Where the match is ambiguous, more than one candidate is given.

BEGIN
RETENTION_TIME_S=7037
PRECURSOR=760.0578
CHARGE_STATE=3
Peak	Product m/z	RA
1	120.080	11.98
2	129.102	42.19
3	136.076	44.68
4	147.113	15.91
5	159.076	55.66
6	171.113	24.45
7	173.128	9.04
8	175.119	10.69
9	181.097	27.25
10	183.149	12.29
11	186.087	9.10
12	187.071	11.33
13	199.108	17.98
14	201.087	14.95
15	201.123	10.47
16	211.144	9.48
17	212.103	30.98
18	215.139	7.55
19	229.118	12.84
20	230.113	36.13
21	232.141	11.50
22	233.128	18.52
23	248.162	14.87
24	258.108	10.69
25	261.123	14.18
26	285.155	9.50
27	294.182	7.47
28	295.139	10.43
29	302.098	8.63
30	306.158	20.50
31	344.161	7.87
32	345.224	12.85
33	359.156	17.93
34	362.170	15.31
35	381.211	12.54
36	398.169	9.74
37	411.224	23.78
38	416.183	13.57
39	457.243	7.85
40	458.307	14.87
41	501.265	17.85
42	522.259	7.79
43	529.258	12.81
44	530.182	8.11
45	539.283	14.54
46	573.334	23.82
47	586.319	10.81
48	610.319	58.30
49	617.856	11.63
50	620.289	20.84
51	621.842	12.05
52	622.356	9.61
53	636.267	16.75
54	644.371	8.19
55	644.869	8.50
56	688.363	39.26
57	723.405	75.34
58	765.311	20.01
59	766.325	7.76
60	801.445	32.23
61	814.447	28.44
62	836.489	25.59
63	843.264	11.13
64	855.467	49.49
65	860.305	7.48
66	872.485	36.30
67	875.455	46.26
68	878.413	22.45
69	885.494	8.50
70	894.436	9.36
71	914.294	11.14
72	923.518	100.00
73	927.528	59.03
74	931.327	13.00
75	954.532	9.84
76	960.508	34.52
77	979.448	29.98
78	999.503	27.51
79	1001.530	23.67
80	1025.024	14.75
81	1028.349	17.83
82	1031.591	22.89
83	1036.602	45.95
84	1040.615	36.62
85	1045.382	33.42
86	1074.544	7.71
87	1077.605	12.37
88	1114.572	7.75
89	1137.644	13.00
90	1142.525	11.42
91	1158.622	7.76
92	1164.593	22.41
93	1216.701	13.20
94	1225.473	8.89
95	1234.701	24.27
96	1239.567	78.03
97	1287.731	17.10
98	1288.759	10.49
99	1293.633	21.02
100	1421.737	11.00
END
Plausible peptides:
- TGAEGIGSALKEYEALDDIIGR | 99%
Modified residues: none | Molecular formula: C98H160N26O36 | Calculated mass: 2277.1489 Da | Precursor mass error: +1.2 ppm | Explained intensity: 32% | Cleavages seen: 17 of 21 | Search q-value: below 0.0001
Ion assignments: 136.076 is immonium Y, 159.076 is b2+, 175.119 is y1+, 212.103 is b3-H2O+, 230.113 is b3+, 232.141 is y2+, 258.108 is GAE internal, 345.224 is y3+, 359.156 is b4+, 398.169 is b5-H2O+, 416.183 is b5+, 458.307 is y4+, 501.265 is y9++, 529.258 is b6+, 573.334 is y5+, 688.363 is y6+, 801.445 is y7+, 855.467 is y8-NH3+, 872.485 is y8+, 875.455 is y16++, 960.508 is y18++, 1001.530 is y9+, 1025.024 is y19++, 1114.572 is b12+, 1164.593 is y10+, 1293.633 is y11+, 1421.737 is y12+

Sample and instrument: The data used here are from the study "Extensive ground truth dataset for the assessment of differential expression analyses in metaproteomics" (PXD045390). The digesting enzyme was trypsin. The peptide ions were fragmented by HCD; the mass spectrometer was Orbitrap Exploris 480.